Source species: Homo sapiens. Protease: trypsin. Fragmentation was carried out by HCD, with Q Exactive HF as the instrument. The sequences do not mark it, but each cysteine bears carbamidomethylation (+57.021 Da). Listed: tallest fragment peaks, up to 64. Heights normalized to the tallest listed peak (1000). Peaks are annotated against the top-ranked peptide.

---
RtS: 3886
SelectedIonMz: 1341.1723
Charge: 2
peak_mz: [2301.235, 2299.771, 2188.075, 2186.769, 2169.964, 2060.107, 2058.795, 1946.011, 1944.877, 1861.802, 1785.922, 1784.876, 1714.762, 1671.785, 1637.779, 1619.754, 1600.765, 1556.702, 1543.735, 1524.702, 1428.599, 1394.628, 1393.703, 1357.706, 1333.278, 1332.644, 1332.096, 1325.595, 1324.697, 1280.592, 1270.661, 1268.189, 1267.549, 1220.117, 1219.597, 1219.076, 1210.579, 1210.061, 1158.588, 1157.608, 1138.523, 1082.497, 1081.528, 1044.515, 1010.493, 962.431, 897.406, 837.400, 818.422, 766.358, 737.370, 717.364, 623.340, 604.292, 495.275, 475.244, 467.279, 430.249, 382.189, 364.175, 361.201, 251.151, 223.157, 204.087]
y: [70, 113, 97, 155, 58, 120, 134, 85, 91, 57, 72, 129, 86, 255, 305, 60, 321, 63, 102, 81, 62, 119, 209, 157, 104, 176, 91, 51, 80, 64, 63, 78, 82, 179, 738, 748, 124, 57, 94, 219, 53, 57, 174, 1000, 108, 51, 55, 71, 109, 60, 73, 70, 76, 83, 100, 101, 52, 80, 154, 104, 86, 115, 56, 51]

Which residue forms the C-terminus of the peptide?
The residue is arginine (R).

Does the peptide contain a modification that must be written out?
Negative.

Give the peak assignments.
361.20 is y2 +WR; 475.24 is y3 +N; 604.29 is y4 +E; 717.36 is y5 +L; 818.42 is y6 +T; 1044.52 is y8 +PE; 1157.61 is y9 +L; 1270.66 is y10 +L; 1357.71 is y11 +S; 1600.77 is y14 +GGE; 1219.08 is y21++; 382.19 is b3 +FPH; 495.28 is b4 +L; 623.34 is b5 +Q; 737.37 is b6 +N; 897.41 is b7 +C; 1010.49 is b8 +L; 1081.53 is b9 +A; 1524.70 is b14; 1637.78 is b15 +L; 1210.58 is y21-NH3++; 364.18 is b3-H2O; 1394.63 is b13-NH3; 467.28 is a4; 1332.64 is parent-NH3++; 223.16 is int(HL-CO); 251.15 is int(HL)

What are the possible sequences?
FPHLQNCLAGGESLLPETLENWR [99%]

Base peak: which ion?
Peak m/z 1044.515 -> y8: the last 8 residues (PETLENWR), charge 1+.

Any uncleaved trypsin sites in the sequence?
The peptide contains none.